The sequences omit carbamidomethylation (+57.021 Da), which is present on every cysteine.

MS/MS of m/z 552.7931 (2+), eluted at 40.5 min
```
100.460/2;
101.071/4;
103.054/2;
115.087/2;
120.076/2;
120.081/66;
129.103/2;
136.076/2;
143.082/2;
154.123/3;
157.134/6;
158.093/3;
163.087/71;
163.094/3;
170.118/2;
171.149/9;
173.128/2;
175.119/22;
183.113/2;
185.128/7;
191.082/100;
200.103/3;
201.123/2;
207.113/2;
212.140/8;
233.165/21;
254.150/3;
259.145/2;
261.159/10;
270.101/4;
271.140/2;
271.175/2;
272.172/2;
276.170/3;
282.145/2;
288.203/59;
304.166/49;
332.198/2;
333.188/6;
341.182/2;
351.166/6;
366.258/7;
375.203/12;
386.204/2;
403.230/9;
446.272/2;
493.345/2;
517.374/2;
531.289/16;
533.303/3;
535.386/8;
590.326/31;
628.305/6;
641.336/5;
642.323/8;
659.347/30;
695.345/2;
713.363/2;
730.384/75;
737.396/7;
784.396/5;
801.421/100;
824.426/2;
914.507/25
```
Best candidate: [Carbamyl]-FLAAQQDLR
Reliability: strong, 90%
Elemental formula: C48H77N15O15; Calculated mass: 1103.5724 Da; Explained intensity: 80%; Bonds covered: 8 of 8; Taxon: Mus musculus; Measured neutral mass: 1103.572 Da
Ions assigned: 101.071: Imm-Q, 115.087: AA-CO internal, 120.081: Imm-F, 143.082: AA internal, 157.134: LA-CO internal, 158.093: y1-NH3, 163.087: a1, 175.119: y1, 185.128: LA internal, 191.082: b1, 200.103: AQ internal, 271.140: AAQ internal, 271.175: y2-NH3, 276.170: a2, 288.203: y2, 304.166: b2, 375.203: b3, 386.204: y3-NH3, 403.230: y3, 531.289: y4, 641.336: y5-H2O, 642.323: y5-NH3, 659.347: y5, 713.363: y6-NH3, 730.384: y6, 784.396: y7-NH3, 801.421: y7, 914.507: y8

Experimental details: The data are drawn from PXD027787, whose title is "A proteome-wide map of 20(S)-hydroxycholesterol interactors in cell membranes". The sample under study is from Mus musculus. Sample details: strain: NIH3T3; material: cell lysate; extract: biotinylated 20(S)-hydroxycholesterol probe pulldown. Proteins were proteolysed with trypsin. MS/MS fragmentation: HCD.